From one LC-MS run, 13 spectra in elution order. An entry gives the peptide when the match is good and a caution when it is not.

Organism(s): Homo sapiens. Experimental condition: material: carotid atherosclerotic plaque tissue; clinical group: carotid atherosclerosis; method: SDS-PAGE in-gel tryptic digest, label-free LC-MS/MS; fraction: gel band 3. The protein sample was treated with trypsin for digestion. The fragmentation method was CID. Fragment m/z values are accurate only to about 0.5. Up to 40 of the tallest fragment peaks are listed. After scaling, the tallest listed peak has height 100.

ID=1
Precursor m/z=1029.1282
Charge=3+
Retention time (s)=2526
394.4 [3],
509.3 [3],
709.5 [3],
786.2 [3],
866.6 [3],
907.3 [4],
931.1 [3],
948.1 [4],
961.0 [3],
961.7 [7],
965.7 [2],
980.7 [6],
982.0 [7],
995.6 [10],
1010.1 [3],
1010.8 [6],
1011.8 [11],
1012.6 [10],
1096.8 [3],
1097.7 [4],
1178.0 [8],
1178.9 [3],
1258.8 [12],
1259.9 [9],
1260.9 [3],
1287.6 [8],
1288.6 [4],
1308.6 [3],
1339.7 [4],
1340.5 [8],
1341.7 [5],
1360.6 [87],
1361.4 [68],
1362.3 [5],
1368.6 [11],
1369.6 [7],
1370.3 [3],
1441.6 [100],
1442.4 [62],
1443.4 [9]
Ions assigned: [(1287.6, "y11"), (1288.6, "y11 iso1"), (1340.5, "b22^2")]
Proposed peptides:
  SWHPEEFNC[Carbamidomethyl]AHC[Carbamidomethyl]KNTMAYIGFVEEK picked at isotope +1	60%

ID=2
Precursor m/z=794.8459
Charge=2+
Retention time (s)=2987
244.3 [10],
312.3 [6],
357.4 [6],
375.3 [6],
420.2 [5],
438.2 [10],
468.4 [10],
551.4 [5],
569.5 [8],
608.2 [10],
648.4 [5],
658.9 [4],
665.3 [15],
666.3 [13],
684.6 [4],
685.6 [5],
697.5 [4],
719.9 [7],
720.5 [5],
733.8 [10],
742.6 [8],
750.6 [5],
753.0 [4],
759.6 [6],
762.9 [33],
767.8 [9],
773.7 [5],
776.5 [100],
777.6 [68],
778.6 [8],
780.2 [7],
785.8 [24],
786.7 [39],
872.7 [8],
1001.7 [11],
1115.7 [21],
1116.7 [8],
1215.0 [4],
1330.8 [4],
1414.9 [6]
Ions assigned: [(312.3, "y2"), (357.4, "b3-H2O"), (375.3, "b3"), (468.4, "y4"), (551.4, "y5-H2O"), (569.5, "y5"), (608.2, "y10^2"), (665.3, "y11^2"), (785.8, "p-H2O^2"), (872.7, "y7"), (1001.7, "y8"), (1115.7, "y9"), (1116.7, "y9 iso1"), (1414.9, "b12")]
Proposed peptides:
  C[Carbamidomethyl]VDVNEC[Carbamidomethyl]E[Methyl]TGVHR	75%
  C[Carbamidomethyl]VDVNE[Methyl]C[Carbamidomethyl]ETGVHR	15%
Same sequence; the site is what is uncertain.

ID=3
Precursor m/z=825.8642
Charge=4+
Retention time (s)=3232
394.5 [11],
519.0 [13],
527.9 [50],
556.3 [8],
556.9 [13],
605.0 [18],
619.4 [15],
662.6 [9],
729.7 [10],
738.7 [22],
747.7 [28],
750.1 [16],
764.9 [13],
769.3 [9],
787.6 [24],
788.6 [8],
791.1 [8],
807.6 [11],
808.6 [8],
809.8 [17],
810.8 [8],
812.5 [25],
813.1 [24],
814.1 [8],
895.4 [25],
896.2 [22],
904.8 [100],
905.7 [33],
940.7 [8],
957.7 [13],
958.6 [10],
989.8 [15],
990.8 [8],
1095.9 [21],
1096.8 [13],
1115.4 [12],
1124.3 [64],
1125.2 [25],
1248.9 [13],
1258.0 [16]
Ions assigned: [(394.5, "y8^2"), (519.0, "b12^2"), (527.9, "y11^2"), (556.3, "y12^2"), (605.0, "b14^2"), (619.4, "y6"), (662.6, "y14^2"), (747.7, "y16^2"), (787.6, "y8"), (788.6, "y8 iso1"), (904.8, "b20^2"), (940.7, "y10-NH3"), (957.7, "y10"), (958.6, "y10 iso1"), (989.8, "b22^2"), (1095.9, "b24^2 or y23-H2O^2"), (1124.3, "b25^2"), (1258.0, "b28^2")]
Proposed peptides:
  GPAGP[Oxidation]P[Oxidation]GGP[Oxidation]GDKGDP[Oxidation]GEDGQP[Oxidation]GPDGPP[Oxidation]GPAGTTGQR	15%
  GP[Oxidation]AGPP[Oxidation]GGP[Oxidation]GDKGDP[Oxidation]GEDGQP[Oxidation]GPDGPP[Oxidation]GPAGTTGQR	15%
Same sequence; the site is what is uncertain.

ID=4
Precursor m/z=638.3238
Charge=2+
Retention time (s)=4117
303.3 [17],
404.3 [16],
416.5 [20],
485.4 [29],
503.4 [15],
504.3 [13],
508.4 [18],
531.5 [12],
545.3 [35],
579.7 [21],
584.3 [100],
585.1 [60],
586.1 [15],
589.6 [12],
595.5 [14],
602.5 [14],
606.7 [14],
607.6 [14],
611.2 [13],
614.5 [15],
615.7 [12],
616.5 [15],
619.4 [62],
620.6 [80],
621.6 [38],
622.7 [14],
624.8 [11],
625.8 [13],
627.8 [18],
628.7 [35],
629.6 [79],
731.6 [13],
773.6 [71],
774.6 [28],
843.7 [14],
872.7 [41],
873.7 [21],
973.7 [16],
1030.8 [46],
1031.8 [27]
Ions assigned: [(303.3, "y2 or b3"), (404.3, "b4"), (416.5, "y3"), (485.4, "b5-H2O"), (503.4, "b5"), (545.3, "y4"), (614.5, "b6-H2O"), (629.6, "p-H2O^2"), (731.6, "b7"), (773.6, "y6"), (774.6, "y6 iso1"), (872.7, "y7"), (873.7, "y7 iso1"), (973.7, "y8"), (1030.8, "y9"), (1031.8, "y9 iso1")]
Proposed peptides:
  C[Propionamide]AGTVEVEIQR	75%

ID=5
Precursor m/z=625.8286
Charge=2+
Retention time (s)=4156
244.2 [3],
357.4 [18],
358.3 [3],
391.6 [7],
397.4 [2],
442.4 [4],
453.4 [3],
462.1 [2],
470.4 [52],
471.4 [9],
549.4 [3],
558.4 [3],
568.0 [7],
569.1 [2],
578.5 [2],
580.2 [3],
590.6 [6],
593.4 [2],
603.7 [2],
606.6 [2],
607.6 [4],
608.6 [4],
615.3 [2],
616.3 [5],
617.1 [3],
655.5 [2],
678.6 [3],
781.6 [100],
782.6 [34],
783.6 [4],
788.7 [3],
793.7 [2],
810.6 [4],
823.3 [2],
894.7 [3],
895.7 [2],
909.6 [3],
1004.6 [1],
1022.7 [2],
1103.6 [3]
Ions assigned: no assignments
Proposed peptides: not identified

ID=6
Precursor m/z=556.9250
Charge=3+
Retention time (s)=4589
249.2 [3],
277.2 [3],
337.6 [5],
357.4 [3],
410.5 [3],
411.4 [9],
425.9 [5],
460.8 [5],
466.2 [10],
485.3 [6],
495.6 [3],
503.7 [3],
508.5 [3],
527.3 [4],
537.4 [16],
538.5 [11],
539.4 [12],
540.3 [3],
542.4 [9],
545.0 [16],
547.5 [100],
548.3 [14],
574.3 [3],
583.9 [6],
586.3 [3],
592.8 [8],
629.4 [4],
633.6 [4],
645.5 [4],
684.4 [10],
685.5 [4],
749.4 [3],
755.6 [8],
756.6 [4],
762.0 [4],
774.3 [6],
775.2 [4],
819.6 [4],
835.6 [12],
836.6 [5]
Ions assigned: [(425.9, "b8^2"), (460.8, "y7^2"), (485.3, "b5"), (539.4, "b10-H2O^2"), (542.4, "y8^2"), (574.3, "y4"), (586.3, "b6"), (592.8, "y9^2"), (645.5, "y5"), (749.4, "b7"), (819.6, "y6")]
Proposed peptides:
  AGEQVTYTC[Propionamide]ATYYK	40%

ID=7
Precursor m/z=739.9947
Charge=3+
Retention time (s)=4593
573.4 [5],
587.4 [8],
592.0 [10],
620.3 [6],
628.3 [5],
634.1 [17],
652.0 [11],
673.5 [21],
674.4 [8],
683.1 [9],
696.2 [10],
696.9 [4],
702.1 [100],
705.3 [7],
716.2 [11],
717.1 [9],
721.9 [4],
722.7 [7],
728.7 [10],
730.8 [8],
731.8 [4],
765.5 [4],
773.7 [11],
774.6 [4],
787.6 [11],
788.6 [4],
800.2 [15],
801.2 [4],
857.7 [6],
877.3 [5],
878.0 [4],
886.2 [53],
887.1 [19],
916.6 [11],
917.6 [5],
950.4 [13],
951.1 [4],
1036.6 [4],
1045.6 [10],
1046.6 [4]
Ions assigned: [(587.4, "b10^2"), (592.0, "y9^2"), (634.1, "y15^3"), (652.0, "b11^2"), (673.5, "y5"), (674.4, "y5 iso1"), (683.1, "y16^3"), (702.1, "y17^3"), (773.7, "b13^2"), (787.6, "y6"), (788.6, "y6 iso1"), (800.2, "y12^2"), (857.7, "y13^2"), (886.2, "y14^2"), (916.6, "y7"), (917.6, "y7 iso1"), (950.4, "y15^2"), (1036.6, "b9"), (1045.6, "y8"), (1046.6, "y8 iso1")]
Proposed peptides:
  DGFKGDLC[Propionamide]EHEENPC[Carbamidomethyl]QLR	70%

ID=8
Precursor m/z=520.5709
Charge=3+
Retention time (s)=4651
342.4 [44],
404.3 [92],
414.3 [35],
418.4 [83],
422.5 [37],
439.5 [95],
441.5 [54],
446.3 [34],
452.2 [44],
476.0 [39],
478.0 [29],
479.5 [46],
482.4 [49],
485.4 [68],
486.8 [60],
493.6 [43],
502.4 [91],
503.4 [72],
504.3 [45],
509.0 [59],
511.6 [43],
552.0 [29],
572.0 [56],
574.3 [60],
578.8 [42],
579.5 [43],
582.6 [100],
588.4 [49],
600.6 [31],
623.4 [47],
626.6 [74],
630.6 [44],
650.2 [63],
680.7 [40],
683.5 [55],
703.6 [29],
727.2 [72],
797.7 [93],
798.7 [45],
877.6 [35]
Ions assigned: [(342.4, "b6^2"), (418.4, "y3"), (422.5, "b7^2"), (439.5, "y7^2"), (478.0, "b8-H2O^2"), (486.8, "b8^2"), (552.0, "y9^2"), (572.0, "b10^2"), (588.4, "y5"), (600.6, "y10^2"), (683.5, "b6"), (877.6, "y7")]
Proposed peptides:
  WSSPPQC[Carbamidomethyl]EGLPC[Propionamide]K	65%

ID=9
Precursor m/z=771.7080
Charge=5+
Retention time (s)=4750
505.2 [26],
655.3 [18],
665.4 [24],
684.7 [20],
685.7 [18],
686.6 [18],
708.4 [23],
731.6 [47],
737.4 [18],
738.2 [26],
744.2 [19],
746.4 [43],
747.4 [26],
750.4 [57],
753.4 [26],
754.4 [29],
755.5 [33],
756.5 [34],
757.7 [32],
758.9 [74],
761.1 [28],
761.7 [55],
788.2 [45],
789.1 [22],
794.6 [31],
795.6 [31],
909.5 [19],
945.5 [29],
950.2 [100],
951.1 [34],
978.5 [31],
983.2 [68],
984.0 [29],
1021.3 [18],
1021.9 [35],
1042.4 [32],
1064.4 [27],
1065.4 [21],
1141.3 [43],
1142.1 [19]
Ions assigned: no assignments
Proposed peptides: unassigned

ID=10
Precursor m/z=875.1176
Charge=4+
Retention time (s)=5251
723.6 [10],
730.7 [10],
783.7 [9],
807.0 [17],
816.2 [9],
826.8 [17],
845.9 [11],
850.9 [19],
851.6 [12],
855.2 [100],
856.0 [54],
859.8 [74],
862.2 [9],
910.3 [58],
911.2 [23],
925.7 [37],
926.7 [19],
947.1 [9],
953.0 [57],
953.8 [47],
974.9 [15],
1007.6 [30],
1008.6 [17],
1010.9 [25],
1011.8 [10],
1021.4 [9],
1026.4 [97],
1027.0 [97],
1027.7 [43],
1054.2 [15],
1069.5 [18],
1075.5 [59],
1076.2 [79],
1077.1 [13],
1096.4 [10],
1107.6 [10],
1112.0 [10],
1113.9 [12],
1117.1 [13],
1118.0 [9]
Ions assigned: [(723.6, "y12^2"), (925.7, "y15^2"), (953.0, "y24^3"), (974.9, "y16^2"), (1010.9, "y17^2"), (1021.4, "b8"), (1027.0, "b17^2"), (1096.4, "y19^2")]
Proposed peptides:
  C[Carbamidomethyl]NM[Oxidation]GYEYSERGDAVC[Propionamide]TESGWRPLPSC[Carbamidomethyl]EEK	60%

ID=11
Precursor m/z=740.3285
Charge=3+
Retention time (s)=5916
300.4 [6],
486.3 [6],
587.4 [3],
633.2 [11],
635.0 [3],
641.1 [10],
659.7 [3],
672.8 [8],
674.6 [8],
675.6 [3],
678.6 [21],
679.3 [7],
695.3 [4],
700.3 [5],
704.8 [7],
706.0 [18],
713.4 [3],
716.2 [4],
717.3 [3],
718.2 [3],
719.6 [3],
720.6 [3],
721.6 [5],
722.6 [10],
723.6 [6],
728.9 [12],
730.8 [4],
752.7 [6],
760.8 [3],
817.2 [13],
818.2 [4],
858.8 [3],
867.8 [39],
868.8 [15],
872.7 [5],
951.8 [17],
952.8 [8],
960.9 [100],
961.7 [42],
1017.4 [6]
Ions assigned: [(300.4, "b3"), (486.3, "b4"), (587.4, "b5"), (659.7, "b11^2"), (672.8, "y16-H2O^3 or y16-NH3^3"), (674.6, "y11^2"), (678.6, "y16^3"), (700.3, "y5"), (752.7, "y12^2"), (817.2, "y13^2"), (867.8, "y14^2"), (872.7, "b7"), (960.9, "y15^2"), (1017.4, "y16^2")]
Proposed peptides:
  DAIWTERPFNSDSYSEC[Propionamide]K	35%

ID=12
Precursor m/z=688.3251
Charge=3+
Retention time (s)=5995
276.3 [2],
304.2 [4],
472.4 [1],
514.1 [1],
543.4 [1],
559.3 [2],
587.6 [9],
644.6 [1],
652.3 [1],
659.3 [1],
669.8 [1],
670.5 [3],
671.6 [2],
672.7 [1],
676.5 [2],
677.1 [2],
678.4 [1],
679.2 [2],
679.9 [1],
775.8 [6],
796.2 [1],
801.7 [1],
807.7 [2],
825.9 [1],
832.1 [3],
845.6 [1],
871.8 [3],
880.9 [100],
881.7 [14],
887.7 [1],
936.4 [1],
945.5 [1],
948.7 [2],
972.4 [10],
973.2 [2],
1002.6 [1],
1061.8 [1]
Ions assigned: [(304.2, "b2"), (587.6, "y16^3"), (775.8, "y14^2"), (832.1, "y15^2"), (871.8, "y16-H2O^2"), (880.9, "y16^2")]
Proposed peptides:
  C[Carbamidomethyl]E[Methyl]PIGC[Carbamidomethyl]DGVLFSTHTLDK	40%

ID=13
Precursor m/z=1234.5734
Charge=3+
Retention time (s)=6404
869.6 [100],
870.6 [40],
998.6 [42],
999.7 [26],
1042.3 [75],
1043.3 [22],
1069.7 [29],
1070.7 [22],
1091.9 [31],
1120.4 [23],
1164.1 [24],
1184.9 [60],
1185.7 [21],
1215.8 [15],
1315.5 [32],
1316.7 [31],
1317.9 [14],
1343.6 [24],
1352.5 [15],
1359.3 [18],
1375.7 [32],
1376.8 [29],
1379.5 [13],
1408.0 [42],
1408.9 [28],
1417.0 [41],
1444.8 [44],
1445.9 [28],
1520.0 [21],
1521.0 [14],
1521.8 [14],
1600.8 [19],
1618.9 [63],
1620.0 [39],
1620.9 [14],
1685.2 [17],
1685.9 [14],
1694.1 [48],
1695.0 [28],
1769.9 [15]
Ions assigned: [(869.6, "y8"), (870.6, "y8 iso1"), (998.6, "y9"), (999.7, "y9 iso1"), (1042.3, "y19^2"), (1069.7, "y10"), (1070.7, "y10 iso1"), (1091.9, "y20^2"), (1120.4, "b21-H2O^2"), (1184.9, "y11 or b22-H2O^2"), (1352.5, "b25^2"), (1375.7, "b12"), (1376.8, "b12 iso1"), (1408.0, "b26-H2O^2"), (1417.0, "b26^2"), (1444.8, "y13"), (1445.9, "y13 iso1"), (1520.0, "b14"), (1521.0, "b14 iso1"), (1600.8, "b15-H2O"), (1618.9, "b15"), (1620.0, "b15 iso1"), (1694.1, "b31^2")]
Proposed peptides:
  TEEQKTEVEETAGSVPAEELVEMDAEPQEAEPAK picked at isotope +1	85%